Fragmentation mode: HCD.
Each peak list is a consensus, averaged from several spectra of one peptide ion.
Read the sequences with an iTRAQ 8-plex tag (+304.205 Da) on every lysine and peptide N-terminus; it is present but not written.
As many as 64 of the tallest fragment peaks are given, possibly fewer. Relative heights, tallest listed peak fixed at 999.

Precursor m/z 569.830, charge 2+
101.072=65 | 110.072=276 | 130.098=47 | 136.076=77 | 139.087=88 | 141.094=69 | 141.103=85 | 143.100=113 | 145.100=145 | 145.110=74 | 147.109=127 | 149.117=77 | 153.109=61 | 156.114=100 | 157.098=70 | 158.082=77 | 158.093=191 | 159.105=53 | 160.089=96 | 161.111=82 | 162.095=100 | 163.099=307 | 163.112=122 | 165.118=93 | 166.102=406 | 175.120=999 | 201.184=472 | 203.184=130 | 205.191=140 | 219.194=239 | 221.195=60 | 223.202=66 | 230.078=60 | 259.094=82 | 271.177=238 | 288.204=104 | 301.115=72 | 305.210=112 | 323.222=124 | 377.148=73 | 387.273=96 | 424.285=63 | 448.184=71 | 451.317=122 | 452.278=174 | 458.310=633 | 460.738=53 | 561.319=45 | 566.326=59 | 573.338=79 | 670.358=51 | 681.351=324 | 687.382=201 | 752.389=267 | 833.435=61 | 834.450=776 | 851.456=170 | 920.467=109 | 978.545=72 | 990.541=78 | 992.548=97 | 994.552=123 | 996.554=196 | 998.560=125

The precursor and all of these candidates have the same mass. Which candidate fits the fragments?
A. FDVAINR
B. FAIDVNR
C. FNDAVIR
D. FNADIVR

C

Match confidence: confident, 99%
Fragment annotation: y1-NH3 158.093; y1 175.120; internal-ND 230.078; y2-NH3 271.177; y2 288.204; internal-NDA 301.115; tag ion 305.210; y3 387.273; a1 424.285; b1 452.278; y4 458.310; precursor-NH3(2+) 561.319; b2 566.326; y5 573.338; y6-NH3 670.358; b3 681.351; y6 687.382; b4 752.389; b5 851.456